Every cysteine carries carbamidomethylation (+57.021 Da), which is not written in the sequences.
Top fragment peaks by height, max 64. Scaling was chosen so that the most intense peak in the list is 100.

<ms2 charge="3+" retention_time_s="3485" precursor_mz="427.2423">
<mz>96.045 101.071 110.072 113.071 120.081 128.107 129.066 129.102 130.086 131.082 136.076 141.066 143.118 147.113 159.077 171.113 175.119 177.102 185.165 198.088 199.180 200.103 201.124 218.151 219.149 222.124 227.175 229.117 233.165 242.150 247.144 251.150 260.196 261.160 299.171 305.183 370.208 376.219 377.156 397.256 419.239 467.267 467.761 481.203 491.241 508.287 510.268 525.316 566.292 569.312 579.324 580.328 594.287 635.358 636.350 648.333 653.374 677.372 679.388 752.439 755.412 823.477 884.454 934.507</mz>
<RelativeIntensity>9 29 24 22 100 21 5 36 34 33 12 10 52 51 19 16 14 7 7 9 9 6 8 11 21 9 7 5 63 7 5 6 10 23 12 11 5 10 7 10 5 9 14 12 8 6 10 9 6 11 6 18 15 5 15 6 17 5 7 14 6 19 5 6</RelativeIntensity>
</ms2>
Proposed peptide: GTGLQAVQQHIK
Estimated probability: 0.99
Mods: none
Chemical formula: C55H94N18O17
Precursor error: +0.5 ppm
Share of listed intensity explained: 40%
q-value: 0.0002
Organism: Mus musculus
Neutral mass: 1278.705 Da
Order not fixed by the main ion series: G1-T2, G3-Q5
Explained peaks:
immonium Q	101.07
immonium H	110.07
y1-H2O	129.10
y1-NH3	130.09
a2	131.08
b2-H2O	141.07
y1	147.11
b2	159.08
b3-H2O	198.09
y2	260.20
internal GLQ	299.17
internal GLQA	370.21
y3	397.26
y8-NH3²⁺	467.76
y4-NH3	508.29
b6-H2O	510.27
y4	525.32
y5-NH3	636.35
y5	653.37
y6	752.44
b8	755.41
y7	823.48
y8-NH3	934.51

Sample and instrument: The sample under study is from Mus musculus. The sample: material: whole brain lysate immunoprecipitate; treatment: anti-Gαo IP, GDP; dose: 100 µM nucleotide; extract: gel plug in-gel tryptic digest. Digestion: trypsin. Run on Q Exactive Plus, fragmented with HCD.